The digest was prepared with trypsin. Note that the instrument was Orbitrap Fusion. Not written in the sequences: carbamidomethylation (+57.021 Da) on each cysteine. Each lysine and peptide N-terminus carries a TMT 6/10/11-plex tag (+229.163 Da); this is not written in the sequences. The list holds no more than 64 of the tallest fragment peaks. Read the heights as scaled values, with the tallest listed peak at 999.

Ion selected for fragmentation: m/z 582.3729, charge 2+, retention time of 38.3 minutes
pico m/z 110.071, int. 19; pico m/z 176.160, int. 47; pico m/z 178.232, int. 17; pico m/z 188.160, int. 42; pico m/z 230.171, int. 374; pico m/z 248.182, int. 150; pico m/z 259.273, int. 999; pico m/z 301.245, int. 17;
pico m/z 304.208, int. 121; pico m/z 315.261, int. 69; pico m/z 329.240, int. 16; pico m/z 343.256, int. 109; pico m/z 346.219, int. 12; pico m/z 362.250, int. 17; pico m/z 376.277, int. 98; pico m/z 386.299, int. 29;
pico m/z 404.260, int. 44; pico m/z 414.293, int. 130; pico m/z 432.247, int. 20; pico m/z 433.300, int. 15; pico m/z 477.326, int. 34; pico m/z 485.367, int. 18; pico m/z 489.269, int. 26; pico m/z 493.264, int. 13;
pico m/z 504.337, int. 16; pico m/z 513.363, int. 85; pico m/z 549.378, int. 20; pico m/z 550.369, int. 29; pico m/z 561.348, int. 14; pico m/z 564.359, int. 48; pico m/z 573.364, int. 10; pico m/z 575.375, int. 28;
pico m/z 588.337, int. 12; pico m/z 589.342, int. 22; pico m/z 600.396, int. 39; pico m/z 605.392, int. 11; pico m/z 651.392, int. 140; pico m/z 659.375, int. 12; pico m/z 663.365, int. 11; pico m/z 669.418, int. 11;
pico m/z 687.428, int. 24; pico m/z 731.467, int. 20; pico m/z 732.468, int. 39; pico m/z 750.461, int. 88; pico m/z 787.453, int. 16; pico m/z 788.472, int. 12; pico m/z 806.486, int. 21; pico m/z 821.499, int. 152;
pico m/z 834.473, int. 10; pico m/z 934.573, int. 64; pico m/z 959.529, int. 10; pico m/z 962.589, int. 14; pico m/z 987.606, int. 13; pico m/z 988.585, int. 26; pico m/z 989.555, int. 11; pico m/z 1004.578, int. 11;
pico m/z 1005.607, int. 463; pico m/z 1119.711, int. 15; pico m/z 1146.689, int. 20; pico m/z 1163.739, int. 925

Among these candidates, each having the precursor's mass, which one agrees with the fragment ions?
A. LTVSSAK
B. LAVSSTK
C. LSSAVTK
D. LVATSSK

B: LAVSSTK. How many b and y ions does each candidate match? 4 for A, 12 for B, 6 for C and 6 for D.

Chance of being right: 99%
Marked peaks: 376.277 y1, 477.326 y2, 564.359 y3, 651.392 y4, 750.461 y5, 821.499 y6, 343.256 b1, 414.293 b2, 513.363 b3, 600.396 b4, 687.428 b5, 788.472 b6, 669.418 b5-H2O, 315.261 a1, 386.299 a2, 485.367 a3, 230.171 whole tag